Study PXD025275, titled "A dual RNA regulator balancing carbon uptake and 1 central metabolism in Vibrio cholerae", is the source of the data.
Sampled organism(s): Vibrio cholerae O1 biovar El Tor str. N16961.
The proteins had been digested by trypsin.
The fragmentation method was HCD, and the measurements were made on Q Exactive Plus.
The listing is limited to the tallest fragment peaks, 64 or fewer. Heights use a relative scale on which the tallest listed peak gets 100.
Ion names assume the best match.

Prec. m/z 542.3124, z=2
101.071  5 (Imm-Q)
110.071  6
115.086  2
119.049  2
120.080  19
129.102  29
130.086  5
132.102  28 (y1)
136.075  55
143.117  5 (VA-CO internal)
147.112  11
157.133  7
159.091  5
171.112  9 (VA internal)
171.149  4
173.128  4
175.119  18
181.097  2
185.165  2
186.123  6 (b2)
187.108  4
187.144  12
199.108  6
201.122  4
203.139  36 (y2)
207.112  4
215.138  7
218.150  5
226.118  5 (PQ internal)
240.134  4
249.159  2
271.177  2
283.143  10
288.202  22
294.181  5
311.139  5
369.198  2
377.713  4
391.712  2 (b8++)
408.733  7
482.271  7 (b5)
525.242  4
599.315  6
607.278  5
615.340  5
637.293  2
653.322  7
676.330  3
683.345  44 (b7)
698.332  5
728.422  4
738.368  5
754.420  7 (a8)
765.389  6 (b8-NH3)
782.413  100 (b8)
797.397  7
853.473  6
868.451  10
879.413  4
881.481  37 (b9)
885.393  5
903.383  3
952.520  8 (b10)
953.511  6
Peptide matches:
1. KGPQASNVVAL - 0.99
Modifications: none
Formula: C47H82N14O15
Mass error: +1.7 ppm
Intensity explained: 46%
Protein: Cold shock protein CspV (cspV, Q9KL16)